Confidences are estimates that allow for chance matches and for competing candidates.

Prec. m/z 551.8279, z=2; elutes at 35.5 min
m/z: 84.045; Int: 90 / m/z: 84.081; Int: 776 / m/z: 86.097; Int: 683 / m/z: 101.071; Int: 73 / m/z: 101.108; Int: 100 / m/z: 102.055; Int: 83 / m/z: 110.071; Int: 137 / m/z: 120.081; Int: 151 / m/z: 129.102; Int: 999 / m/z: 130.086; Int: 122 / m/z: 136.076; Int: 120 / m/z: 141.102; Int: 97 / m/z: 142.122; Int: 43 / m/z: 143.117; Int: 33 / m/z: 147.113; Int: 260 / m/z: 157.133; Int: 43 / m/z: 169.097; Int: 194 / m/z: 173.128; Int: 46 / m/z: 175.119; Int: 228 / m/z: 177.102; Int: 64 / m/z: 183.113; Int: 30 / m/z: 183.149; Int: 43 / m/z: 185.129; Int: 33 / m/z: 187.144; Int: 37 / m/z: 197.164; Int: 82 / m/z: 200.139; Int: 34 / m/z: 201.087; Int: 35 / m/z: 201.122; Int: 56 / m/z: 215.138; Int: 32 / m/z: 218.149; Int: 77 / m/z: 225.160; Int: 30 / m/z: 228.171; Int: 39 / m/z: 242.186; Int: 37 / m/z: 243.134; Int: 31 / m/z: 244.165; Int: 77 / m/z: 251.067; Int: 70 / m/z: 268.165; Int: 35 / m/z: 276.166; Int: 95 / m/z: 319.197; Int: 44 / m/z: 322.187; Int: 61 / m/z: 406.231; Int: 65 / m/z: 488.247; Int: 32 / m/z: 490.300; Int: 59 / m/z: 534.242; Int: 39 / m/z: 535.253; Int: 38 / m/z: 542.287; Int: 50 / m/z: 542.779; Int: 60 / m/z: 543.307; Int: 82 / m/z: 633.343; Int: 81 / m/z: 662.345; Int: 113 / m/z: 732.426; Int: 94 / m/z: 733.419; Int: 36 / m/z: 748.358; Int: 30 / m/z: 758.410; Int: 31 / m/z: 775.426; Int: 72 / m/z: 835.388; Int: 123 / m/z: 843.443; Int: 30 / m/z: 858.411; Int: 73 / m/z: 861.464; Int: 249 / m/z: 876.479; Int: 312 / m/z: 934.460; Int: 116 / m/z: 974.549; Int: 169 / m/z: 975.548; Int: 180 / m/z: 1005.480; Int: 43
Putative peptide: KLEVNLSTAK
Reliability: 0.99
Modifications: none | Formula: C48H87N13O16 | Monoisotopic mass: 1101.6394 Da | Matched intensity: 56% | Measured neutral mass: 1101.641 Da
Ions assigned: imm(E-18) = 84.05; imm(K-17) = 84.08; imm(L/I) = 86.10; a1 = 101.11; imm(E) = 102.06; y1-18 = 129.10; y1-17 = 130.09; y1 = 147.11; y2-18 = 200.14; y2-17 = 201.12; y2 = 218.15; b2-17 = 225.16; b2 = 242.19; y3 = 319.20; y4 = 406.23; prec-17^2 = 543.31; y7 = 732.43; y8 = 861.46; y9 = 974.55; y9 isotope = 975.55

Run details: Enzyme: trypsin. Recorded with HCD fragmentation (instrument: Orbitrap Fusion).